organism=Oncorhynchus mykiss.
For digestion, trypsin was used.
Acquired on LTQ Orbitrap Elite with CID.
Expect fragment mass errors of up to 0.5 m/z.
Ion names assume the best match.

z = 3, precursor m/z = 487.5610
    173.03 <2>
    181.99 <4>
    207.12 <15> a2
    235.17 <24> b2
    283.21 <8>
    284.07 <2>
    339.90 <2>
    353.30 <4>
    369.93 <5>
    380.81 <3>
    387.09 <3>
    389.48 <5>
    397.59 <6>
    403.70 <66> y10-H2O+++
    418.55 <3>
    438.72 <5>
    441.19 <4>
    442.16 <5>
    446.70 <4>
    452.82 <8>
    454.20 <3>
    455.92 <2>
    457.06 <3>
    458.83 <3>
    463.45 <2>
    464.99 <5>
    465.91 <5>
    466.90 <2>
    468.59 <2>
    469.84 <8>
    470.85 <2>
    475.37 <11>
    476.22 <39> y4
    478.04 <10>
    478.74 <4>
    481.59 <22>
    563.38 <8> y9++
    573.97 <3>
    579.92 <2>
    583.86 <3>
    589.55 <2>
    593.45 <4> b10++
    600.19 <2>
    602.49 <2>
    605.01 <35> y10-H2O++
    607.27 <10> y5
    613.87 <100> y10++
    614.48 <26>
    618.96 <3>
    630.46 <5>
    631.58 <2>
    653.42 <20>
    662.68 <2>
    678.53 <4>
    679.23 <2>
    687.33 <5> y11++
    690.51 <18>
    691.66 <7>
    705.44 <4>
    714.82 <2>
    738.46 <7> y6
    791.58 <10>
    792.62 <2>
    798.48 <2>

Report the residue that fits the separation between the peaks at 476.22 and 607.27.
Spacing 131.05 -> methionine (M), residue mass 131.04.

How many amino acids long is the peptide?
12 amino acid residues.

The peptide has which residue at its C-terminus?
Arginine, symbol R.

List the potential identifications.
SFTYSHMMSLTR [confident, 99%]